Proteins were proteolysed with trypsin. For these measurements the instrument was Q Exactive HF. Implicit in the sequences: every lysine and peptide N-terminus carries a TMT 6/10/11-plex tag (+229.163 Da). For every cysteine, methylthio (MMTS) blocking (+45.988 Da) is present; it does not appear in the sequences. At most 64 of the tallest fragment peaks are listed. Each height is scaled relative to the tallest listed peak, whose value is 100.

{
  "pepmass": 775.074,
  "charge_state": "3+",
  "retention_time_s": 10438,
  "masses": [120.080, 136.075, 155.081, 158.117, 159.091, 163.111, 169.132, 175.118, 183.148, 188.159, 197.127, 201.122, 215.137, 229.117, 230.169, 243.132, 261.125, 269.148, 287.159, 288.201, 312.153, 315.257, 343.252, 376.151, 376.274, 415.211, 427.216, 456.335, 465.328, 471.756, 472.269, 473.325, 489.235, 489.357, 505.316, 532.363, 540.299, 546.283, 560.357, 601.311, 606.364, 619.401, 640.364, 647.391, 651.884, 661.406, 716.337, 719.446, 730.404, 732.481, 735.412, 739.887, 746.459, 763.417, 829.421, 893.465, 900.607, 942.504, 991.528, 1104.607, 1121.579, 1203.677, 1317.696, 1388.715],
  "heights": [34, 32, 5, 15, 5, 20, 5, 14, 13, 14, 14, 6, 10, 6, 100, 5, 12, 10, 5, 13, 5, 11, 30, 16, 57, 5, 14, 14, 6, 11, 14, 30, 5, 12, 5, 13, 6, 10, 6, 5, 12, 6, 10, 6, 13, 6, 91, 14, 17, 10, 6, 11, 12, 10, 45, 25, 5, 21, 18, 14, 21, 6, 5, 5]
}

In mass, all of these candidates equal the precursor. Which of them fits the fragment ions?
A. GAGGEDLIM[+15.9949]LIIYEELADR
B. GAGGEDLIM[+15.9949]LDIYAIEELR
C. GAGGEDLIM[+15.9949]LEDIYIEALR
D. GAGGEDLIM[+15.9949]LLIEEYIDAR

Candidate B: GAGGEDLIM[+15.9949]LDIYAIEELR. Looking at matched b and y ions, we get 7 for A, 11 for B, 8 for C and 7 for D.

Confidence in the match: high
Interpreted peaks:
175.118 y1
288.201 y2
546.283 y4
730.404 y6
893.465 y7
1121.579 y9
472.269 b4
601.311 b5
716.337 b6
829.421 b7
942.504 b8
1317.696 y11-64
376.151 int. M[+15.9949]LD
489.235 int. DLIM[+15.9949]
136.075 imm. Y
230.169 cleaved tag
Further peaks fit a co-eluting peptide: LGFSEVELVQM[+15.9949]VVDGVK (3+), giving y1 376.274, y3 532.363, y4 647.391, y5 746.459, b5 763.417, b7 991.528, b8 1104.607, b9 1203.677